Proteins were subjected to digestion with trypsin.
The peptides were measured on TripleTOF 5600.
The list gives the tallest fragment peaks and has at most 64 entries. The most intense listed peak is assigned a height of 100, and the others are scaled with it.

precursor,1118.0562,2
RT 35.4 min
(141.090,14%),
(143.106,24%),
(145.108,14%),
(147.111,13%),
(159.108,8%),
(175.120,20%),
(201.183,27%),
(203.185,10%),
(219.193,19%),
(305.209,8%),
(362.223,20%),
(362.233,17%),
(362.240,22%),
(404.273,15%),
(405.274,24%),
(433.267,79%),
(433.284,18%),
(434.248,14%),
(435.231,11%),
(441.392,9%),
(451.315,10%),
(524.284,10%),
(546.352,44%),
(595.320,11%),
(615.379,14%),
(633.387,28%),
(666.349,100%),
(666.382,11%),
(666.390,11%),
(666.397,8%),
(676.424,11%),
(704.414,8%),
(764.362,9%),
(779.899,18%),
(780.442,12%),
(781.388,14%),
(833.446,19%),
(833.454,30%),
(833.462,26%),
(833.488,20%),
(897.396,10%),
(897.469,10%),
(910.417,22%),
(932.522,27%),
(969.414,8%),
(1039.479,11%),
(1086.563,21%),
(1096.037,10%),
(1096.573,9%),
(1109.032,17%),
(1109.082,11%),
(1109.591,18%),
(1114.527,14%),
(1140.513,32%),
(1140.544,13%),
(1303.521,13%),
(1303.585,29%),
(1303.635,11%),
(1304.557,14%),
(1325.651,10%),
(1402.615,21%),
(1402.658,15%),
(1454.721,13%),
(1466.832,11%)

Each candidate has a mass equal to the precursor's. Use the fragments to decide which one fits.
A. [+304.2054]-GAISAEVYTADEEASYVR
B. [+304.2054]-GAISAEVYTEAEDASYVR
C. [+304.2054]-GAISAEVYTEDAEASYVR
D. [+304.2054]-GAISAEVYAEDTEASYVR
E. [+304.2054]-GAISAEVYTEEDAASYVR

E: [+304.2054]-GAISAEVYTEEDAASYVR.

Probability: 0.99
Annotated peaks: {"175.120": "y1", "524.284": "y4", "595.320": "y5", "666.349": "y6", "781.388": "y7", "910.417": "y8", "1039.479": "y9", "1140.513": "y10", "1303.585": "y11", "1402.658": "y12", "362.233": "b1", "433.267": "b2", "546.352": "b3", "633.387": "b4", "704.414": "b5", "833.462": "b6", "932.522": "b7", "1454.721": "b11", "764.362": "y7-NH3", "615.379": "b4-H2O", "405.274": "a2", "676.424": "a5", "1109.032": "parent-H2O++", "305.209": "intact tag"}